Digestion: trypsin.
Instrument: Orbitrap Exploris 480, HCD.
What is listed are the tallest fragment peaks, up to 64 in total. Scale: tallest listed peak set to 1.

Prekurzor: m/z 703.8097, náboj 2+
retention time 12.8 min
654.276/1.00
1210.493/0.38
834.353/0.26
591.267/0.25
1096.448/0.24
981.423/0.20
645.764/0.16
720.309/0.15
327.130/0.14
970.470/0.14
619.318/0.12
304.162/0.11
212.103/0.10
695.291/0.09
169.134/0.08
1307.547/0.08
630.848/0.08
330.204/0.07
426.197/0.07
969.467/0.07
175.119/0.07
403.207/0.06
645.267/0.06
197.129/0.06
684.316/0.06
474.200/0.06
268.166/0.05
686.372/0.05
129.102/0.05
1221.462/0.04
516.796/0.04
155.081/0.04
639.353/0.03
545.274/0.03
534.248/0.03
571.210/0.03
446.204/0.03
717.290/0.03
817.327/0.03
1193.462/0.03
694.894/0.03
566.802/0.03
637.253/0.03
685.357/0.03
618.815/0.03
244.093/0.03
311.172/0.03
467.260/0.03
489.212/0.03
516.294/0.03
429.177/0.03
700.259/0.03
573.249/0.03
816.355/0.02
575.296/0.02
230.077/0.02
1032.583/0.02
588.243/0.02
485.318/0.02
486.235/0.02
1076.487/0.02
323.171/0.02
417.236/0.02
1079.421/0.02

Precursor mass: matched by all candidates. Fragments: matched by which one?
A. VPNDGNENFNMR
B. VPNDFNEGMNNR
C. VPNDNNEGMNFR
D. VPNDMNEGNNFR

The answer is VPNDFNEGMNNR, option B.

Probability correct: 0.99
Matched peaks:
169.134	a2
175.119	y1
197.129	b2
212.103	PN internal
230.077	ND internal
244.093	NE internal
311.172	b3
327.130	PND internal
403.207	y3
426.197	b4
474.200	PNDF internal
534.248	y4
588.243	PNDFN internal
591.267	y5
645.267	y11-H2O^2
645.764	y11-NH3^2
654.276	y11^2
695.291	precursor-NH3^2
717.290	PNDFNE internal
720.309	y6
816.355	b7
817.327	y7-NH3
834.353	y7
981.423	y8
1079.421	y9-NH3
1096.448	y9
1193.462	y10-NH3
1210.493	y10
1307.547	y11